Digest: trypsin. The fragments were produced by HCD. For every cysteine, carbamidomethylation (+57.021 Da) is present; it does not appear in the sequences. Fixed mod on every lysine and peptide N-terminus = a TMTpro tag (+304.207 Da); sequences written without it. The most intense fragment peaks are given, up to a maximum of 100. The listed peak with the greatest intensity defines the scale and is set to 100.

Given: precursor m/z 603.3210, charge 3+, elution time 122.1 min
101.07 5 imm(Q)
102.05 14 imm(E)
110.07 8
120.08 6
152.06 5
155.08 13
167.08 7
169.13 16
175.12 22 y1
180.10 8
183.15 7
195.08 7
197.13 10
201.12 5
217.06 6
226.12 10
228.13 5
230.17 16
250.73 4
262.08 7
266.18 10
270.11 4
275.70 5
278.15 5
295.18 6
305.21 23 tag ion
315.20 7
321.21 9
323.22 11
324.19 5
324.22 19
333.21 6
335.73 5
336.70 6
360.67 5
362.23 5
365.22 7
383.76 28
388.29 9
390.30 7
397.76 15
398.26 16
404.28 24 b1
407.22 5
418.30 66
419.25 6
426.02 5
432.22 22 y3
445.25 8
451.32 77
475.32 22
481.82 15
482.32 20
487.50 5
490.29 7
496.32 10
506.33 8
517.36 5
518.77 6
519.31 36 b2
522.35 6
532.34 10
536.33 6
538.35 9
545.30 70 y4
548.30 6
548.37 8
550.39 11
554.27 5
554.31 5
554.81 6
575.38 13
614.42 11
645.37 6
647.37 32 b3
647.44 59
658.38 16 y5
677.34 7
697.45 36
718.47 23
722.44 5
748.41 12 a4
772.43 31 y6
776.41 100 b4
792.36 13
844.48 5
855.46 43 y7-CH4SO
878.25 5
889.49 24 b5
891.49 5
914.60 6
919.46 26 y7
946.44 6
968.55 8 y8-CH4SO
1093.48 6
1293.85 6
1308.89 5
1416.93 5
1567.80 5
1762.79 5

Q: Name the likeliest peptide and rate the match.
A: VDQEIM[Oxidation]NIIQER
Confidence: 0.99

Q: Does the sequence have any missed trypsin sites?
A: None.

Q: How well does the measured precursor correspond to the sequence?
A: Theory gives m/z 603.3230; the error is then -3.2 ppm.

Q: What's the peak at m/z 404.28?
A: m/z 404.28 is assigned as b1, that is, the first residue (V), charge 1+.

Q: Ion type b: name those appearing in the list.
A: b1, b2, b3, b4 and b5.